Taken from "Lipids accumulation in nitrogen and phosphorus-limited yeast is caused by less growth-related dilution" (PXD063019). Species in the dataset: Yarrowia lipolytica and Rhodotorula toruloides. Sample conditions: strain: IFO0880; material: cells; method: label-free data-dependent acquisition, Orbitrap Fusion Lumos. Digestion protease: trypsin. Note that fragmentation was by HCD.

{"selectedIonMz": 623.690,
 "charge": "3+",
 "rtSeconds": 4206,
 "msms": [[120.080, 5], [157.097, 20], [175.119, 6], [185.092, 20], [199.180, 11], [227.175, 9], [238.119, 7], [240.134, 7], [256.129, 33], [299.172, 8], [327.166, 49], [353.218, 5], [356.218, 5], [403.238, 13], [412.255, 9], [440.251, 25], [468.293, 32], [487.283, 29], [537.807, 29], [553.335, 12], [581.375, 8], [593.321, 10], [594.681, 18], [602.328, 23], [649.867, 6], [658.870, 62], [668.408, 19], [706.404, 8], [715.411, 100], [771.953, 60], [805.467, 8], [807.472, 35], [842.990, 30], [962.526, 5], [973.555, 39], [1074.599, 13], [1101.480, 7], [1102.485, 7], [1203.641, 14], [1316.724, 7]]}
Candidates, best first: {"SPAAILLETPAHSLPPVR": 0.99}
Molecular formula: C85H141N23O24
Bond coverage: 14 of 17
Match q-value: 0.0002
Observed mass: 1868.048 Da
Annotated peaks:
| m/z | ion |
|---|---|
| 715.411 | y13(2+) |
| 658.870 | y12(2+) |
| 771.953 | y14(2+) |
| 327.166 | b4 |
| 973.555 | y9 |
| 807.472 | y15(2+) |
| 256.129 | b3 |
| 468.293 | y4 |
| 842.990 | y16(2+) |
| 537.807 | y10(2+) |
| 487.283 | y9(2+) |
| 440.251 | b5 |
| 602.328 | y11(2+) |
| 185.092 | b2 |
| 157.097 | a2 |
| 668.408 | y6 |
| 594.681 | y17(3+) |
| 1203.641 | y11 |
| 1074.599 | y10 |
| 403.238 | y7(2+) |
| 553.335 | b6 |
| 199.180 | internal-IL-28 |
| 593.321 | y11-18(2+) |
| 227.175 | internal-IL |
| 412.255 | a5 |
| 299.172 | a4 |
| 706.404 | y13-18(2+) |
| 581.375 | y5 |
| 805.467 | y7 |
| 238.119 | b3-18 |
| 240.134 | internal-PAA |
| 1316.724 | y12 |
| 649.867 | y12-18(2+) |
| 175.119 | y1 |
| 353.218 | internal-PAAI |
| 356.218 | internal-LLE |